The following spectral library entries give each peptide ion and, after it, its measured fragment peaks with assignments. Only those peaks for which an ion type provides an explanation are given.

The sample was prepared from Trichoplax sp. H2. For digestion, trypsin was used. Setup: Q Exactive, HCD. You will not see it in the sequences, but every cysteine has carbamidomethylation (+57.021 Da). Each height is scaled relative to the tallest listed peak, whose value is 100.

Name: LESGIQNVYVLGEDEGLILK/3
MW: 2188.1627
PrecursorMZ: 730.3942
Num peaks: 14
187.143 26 y(3)++
215.139 41 a(2)
243.133 27 b(2)
260.197 23 y(2)
373.281 19 y(3)
672.424 18 y(6)
742.382 16 b(7)
841.451 26 b(8)
916.496 17 y(8)
973.517 100 y(9)
1004.501 14 b(9)
1086.601 56 y(10)
1185.676 13 y(11)
1385.708 19 b(13)-NH3
How sure: 99%

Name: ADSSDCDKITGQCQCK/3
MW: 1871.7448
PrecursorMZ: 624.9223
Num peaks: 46
129.102 59 y(1)-H2O
130.087 5 y(1)-NH3
133.043 15 immonium C(cam)
147.076 15 internal SS-CO
147.113 17 y(1)
157.060 15 internal SS-H2O
159.077 76 a(2)
169.061 5 b(2)-H2O
175.071 22 internal SS
187.071 100 b(2)
203.066 15 internal DS
244.129 6 internal DK
256.092 11 b(3)-H2O
274.103 13 b(3)
276.064 22 internal DC
289.097 13 internal QC
289.132 11 y(2)-H2O
307.144 45 y(2)
343.125 5 b(4)-H2O
391.093 12 internal DCD
404.158 11 internal CDK
417.193 5 y(3)-H2O
418.178 6 y(3)-NH3
435.202 11 y(3)
517.244 5 internal CDKI
561.774 6 y(9)++
578.209 5 y(4)-NH3
595.234 47 y(4)
619.291 6 y(10)++
699.303 26 y(11)++
699.805 30 y(11)++ M+1
706.263 5 y(5)-NH3
723.290 12 y(5)
748.304 5 y(12)-NH3++
756.814 38 y(12)++
763.285 5 y(6)-NH3
780.312 81 y(6)
800.332 26 y(13)++
834.838 10 y(14)-H2O++
843.847 74 y(14)++
864.338 5 y(7)-NH3
881.359 100 y(7)
892.353 6 y(15)-H2O++
901.361 29 y(15)++
994.445 36 y(8)
1122.532 11 y(9)
How sure: 99%